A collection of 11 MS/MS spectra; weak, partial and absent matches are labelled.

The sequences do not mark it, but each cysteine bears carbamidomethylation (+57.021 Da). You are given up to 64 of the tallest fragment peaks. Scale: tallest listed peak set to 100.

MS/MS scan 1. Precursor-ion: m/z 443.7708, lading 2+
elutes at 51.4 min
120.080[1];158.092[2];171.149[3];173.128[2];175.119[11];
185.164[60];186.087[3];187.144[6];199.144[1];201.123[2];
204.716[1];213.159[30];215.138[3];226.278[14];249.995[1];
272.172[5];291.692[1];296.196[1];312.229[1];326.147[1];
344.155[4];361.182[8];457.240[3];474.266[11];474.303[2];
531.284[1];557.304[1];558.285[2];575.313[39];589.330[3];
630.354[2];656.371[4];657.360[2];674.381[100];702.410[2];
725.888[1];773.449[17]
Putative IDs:
1. IVVDLATR (75%)
2. something unlisted (25%)
Fragment annotation:
120.080[1] unassigned;158.092[2] y1-NH3;171.149[3] int. VV-CO;173.128[2] unassigned;175.119[11] y1;
185.164[60] a2;186.087[3] unassigned;187.144[6] unassigned;199.144[1] int. VV;201.123[2] unassigned;
204.716[1] unassigned;213.159[30] b2;215.138[3] unassigned;226.278[14] unassigned;249.995[1] unassigned;
272.172[5] unassigned;291.692[1] unassigned;296.196[1] unassigned;312.229[1] b3;326.147[1] unassigned;
344.155[4] unassigned;361.182[8] unassigned;457.240[3] unassigned;474.266[11] unassigned;474.303[2] unassigned;
531.284[1] unassigned;557.304[1] y5-H2O;558.285[2] y5-NH3;575.313[39] y5;589.330[3] unassigned;
630.354[2] unassigned;656.371[4] y6-H2O;657.360[2] y6-NH3;674.381[100] y6;702.410[2] unassigned;
725.888[1] unassigned;773.449[17] y7

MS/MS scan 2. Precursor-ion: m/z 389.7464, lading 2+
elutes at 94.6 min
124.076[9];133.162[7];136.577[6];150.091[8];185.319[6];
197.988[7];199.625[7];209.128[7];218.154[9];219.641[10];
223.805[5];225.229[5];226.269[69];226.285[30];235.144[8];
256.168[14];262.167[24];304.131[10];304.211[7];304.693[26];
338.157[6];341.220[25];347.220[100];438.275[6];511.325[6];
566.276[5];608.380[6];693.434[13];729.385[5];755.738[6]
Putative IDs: no peptide assigned

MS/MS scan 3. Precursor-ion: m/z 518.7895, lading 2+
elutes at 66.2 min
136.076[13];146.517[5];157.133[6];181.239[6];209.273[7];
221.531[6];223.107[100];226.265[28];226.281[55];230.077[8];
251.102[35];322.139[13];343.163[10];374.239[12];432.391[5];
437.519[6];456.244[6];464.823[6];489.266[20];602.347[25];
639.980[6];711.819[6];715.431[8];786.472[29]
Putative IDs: no confident match

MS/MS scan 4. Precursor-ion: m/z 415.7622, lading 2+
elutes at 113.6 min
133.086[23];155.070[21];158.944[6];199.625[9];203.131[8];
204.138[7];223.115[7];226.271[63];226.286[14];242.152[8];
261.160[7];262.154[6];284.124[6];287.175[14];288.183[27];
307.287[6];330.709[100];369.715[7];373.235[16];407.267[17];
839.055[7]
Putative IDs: no reliable match

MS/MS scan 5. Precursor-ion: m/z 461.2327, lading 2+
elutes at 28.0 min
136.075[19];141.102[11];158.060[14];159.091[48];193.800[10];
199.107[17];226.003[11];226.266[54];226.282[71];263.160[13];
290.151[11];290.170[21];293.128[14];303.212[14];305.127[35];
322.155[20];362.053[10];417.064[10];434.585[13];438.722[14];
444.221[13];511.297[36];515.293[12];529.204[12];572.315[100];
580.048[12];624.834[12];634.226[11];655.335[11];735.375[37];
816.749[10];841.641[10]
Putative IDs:
1. WYGPDRK (85%)
2. something unlisted (15%)
Mods: none
Elemental formula: C43H60N12O11
Cleavages seen: 4 of 6
Fragment annotation:
136.075[19] imm Y;141.102[11] unassigned;158.060[14] unassigned;159.091[48] imm W;193.800[10] unassigned;
199.107[17] unassigned;226.003[11] unassigned;226.266[54] unassigned;226.282[71] unassigned;263.160[13] unassigned;
290.151[11] unassigned;290.170[21] unassigned;293.128[14] unassigned;303.212[14] y2;305.127[35] unassigned;
322.155[20] a2;362.053[10] unassigned;417.064[10] unassigned;434.585[13] unassigned;438.722[14] unassigned;
444.221[13] unassigned;511.297[36] unassigned;515.293[12] y4;529.204[12] unassigned;572.315[100] y5;
580.048[12] unassigned;624.834[12] unassigned;634.226[11] unassigned;655.335[11] unassigned;735.375[37] y6;
816.749[10] unassigned;841.641[10] unassigned

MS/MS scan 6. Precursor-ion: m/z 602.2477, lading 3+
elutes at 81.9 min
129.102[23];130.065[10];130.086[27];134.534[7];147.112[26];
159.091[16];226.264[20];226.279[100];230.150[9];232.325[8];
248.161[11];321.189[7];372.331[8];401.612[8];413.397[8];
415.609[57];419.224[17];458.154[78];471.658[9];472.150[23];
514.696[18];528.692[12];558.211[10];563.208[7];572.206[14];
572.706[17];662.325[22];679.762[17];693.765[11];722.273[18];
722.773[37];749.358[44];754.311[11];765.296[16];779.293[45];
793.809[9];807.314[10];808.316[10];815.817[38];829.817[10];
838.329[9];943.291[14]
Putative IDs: no reliable match

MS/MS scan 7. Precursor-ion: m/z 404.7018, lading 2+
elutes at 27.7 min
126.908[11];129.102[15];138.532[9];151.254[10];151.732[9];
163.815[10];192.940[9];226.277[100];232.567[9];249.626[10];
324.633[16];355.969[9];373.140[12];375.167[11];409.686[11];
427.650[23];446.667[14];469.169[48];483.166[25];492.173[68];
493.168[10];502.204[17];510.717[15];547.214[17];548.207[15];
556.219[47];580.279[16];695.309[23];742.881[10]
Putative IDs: no confident match

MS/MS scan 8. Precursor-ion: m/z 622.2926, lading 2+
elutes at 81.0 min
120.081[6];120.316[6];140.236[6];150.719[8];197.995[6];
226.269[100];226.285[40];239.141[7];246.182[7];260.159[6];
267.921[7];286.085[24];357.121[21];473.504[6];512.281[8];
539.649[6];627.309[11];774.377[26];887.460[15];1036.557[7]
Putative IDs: no reliable match

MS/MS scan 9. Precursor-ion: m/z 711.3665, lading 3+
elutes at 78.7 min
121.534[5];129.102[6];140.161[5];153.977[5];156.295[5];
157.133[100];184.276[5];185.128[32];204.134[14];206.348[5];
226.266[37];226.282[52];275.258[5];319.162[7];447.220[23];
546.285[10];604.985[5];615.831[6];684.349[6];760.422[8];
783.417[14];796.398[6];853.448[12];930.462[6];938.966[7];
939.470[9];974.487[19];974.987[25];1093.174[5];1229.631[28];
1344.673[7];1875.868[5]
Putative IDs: no reliable match

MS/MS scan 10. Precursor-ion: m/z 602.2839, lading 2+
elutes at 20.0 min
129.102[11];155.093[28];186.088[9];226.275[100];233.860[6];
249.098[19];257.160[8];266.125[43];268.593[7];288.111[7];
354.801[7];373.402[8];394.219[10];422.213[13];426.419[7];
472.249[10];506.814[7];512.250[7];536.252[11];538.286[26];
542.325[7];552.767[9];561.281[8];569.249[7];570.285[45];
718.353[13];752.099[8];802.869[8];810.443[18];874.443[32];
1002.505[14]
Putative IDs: no reliable match

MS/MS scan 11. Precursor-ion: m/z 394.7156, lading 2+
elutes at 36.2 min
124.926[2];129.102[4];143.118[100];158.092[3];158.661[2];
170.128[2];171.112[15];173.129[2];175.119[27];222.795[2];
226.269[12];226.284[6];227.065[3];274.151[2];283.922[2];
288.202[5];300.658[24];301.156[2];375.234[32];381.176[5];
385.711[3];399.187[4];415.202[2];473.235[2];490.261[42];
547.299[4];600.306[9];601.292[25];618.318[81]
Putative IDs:
1. AVQDSLR (90%)
Mods: none
Elemental formula: C32H57N11O12
Cleavages seen: 5 of 6
Fragment annotation:
124.926[2] unassigned;129.102[4] unassigned;143.118[100] a2;158.092[3] y1-NH3;158.661[2] unassigned;
170.128[2] unassigned;171.112[15] b2;173.129[2] unassigned;175.119[27] y1;222.795[2] unassigned;
226.269[12] unassigned;226.284[6] unassigned;227.065[3] unassigned;274.151[2] unassigned;283.922[2] unassigned;
288.202[5] y2;300.658[24] y5-H2O(2+);301.156[2] unassigned;375.234[32] y3;381.176[5] unassigned;
385.711[3] parent-H2O(2+);399.187[4] unassigned;415.202[2] unassigned;473.235[2] y4-NH3;490.261[42] y4;
547.299[4] unassigned;600.306[9] y5-H2O;601.292[25] y5-NH3;618.318[81] y5

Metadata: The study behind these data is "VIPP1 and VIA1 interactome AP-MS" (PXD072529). Species in the dataset: Synechocystis sp. PCC 6803 and Chlamydomonas reinhardtii. Sample details: extract: co-immunoprecipitation eluate, in-gel trypsin digest. Digestion: trypsin. MS/MS fragmentation: HCD.